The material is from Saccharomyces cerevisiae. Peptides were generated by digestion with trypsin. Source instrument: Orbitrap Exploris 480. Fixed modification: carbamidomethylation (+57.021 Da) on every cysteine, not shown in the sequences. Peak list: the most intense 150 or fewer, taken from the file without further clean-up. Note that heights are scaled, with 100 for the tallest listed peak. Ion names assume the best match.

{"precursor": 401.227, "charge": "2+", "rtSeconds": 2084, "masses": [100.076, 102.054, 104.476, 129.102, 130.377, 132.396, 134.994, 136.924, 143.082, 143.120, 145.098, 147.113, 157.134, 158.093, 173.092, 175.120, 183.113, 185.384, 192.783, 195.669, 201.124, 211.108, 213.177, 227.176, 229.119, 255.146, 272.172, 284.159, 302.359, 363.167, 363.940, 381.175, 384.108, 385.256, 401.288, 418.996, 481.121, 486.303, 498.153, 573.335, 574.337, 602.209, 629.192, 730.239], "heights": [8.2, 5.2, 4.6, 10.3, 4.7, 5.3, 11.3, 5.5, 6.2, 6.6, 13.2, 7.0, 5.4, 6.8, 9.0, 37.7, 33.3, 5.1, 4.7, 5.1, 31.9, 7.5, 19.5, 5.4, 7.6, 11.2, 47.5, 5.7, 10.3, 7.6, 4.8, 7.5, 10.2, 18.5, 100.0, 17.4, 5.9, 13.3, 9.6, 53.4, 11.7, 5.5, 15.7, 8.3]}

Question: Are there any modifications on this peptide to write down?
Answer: No modifications to list.

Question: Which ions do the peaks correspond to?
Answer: 573.335 = y5, 272.172 = y2, 175.120 = y1, 201.124 = a2, 385.256 = y3, 486.303 = y4, 574.337 = y5 isotope, 255.146 = y2-NH3, 229.119 = b2, 211.108 = b2-H2O, 158.093 = y1-NH3, 102.054 = a1

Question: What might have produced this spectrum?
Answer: EVSTIPR
Probability: 98%

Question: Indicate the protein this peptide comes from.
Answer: Holocytochrome-c1 synthase (CYT2, Q00873), residues 65 to 71.

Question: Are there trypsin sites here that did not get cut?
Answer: The peptide contains none.

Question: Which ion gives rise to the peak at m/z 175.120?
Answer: m/z 175.120 is identified as y1, representing the last residue (R), charge 1+.